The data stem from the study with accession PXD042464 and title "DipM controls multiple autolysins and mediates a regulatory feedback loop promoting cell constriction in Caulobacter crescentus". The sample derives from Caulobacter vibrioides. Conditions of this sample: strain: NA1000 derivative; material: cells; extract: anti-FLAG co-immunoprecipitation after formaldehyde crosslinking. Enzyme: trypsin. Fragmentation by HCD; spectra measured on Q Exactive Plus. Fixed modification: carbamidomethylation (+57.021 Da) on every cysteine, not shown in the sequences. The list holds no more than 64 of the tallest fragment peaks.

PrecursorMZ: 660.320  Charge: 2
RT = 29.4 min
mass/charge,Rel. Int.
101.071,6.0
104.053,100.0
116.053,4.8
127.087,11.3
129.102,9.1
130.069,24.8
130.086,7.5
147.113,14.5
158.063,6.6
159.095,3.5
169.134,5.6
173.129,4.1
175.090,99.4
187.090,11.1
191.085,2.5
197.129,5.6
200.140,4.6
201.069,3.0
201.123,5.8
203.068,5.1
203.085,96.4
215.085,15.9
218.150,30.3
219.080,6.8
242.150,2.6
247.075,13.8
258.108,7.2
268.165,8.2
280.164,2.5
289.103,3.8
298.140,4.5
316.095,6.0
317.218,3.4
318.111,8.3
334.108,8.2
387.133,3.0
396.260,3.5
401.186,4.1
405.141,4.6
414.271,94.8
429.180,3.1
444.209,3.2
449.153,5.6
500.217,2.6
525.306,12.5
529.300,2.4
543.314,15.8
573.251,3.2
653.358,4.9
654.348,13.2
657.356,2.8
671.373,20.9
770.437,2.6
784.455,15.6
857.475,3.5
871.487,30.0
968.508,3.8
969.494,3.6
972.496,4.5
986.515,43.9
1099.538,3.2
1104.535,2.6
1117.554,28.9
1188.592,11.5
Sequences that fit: none found